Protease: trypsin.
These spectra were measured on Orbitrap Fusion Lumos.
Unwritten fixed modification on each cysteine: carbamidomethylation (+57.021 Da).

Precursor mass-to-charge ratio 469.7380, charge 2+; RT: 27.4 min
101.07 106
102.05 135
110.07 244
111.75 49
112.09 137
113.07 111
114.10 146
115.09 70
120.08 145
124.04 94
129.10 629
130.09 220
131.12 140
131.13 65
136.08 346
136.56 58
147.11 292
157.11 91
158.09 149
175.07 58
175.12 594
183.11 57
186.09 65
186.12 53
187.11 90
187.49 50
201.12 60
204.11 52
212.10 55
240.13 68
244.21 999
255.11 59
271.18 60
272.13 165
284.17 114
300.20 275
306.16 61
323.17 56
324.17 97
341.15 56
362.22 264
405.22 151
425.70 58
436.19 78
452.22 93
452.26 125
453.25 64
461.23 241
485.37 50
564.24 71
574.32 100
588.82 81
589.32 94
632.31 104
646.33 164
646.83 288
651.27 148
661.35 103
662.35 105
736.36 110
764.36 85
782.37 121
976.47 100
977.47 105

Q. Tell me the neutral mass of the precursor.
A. Evaluating 2 × (m/z − 1.00728) gives 937.461 Da.

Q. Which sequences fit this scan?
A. RDEYSIR
How sure: firm, 98%

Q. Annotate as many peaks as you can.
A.
175.12: y1
782.37: y6
272.13: b2
564.24: b4
651.27: b5
764.36: b6
157.11: y1-H2O
158.09: y1-NH3
271.18: y2-NH3
255.11: b2-NH3
736.36: a6
461.23: precursor-NH3 2+
102.05: imm E
112.09: imm R-NH3
136.08: imm Y

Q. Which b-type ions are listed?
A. b2, b4, b5 and b6.

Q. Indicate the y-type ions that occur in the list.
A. y1 and y6.

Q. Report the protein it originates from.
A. Inositol polyphosphate 5-phosphatase, putative (EHI_159880, C4LX62), residues 27 to 33.

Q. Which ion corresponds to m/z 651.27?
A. The peak at m/z 651.27 is the ion b5, which here means the first 5 residues (RDEYS), charge 1+.